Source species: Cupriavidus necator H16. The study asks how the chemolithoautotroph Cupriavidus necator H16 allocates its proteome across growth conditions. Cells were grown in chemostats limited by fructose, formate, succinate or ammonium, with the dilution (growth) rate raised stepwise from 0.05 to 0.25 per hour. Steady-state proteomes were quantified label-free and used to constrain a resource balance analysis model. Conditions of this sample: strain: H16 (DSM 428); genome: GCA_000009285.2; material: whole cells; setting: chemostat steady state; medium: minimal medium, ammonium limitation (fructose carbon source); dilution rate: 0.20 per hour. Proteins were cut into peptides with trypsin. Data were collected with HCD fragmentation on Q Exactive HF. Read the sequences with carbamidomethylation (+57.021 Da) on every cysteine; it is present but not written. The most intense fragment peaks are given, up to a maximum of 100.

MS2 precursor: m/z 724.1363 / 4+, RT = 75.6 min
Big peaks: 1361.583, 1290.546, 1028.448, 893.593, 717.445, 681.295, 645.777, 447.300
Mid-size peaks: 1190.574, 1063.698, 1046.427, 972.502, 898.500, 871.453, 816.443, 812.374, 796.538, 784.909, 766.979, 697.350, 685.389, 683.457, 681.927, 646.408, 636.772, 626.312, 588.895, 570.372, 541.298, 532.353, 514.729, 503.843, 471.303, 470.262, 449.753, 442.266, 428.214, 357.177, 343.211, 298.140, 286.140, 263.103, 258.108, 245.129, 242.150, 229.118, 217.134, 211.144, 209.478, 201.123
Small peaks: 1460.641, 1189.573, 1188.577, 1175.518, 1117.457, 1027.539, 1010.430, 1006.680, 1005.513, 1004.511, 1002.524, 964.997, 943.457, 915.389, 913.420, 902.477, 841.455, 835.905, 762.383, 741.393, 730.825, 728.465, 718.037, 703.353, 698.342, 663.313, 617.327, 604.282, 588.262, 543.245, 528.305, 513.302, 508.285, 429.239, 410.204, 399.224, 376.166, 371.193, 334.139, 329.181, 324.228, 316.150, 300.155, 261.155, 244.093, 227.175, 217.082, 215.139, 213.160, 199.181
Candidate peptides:
  (+26)-FAMLHADTDFDAVAADLGLPLIVKPAR 85%
PTMs: an acetaldehyde adduct on the N-terminus
Calculated mass: 2892.5208 Da
Error: -1.6 ppm
Matched intensity: 75%
Bond coverage: 22 of 26
Measured neutral mass: 2892.516 Da
Interpreted peaks:
y3	343.211
y4	471.303
y5	570.372
y6	683.457
y7	796.538
y8	893.593
y8++	447.300
y9	1006.680
y9++	503.843
y10	1063.698
y10++	532.353
y11++	588.895
y12++	646.408
y13++	681.927
y14++	717.445
y15++	766.979
b2	245.129
b3	376.166
b5	626.312
b6	697.350
b7	812.374
b8	913.420
b9	1028.448
b9++	514.729
b10	1175.518
b10++	588.262
b11	1290.546
b11++	645.777
b12	1361.583
b12++	681.295
b13	1460.641
b13++	730.825
b11-H2O++	636.772
a2	217.134
int LI-CO	199.181
int DL-CO	201.123
int LP	211.144
int IV	213.160
int DT	217.082
int LI	227.175
int DL	229.118
int AVA	242.150
int AAD	258.108
int DF	263.103
int DAV	286.140
int ADL	300.155
int LPL	324.228
int FDA	334.139
int DAVA	357.177
int AADL	371.193
int DLGL	399.224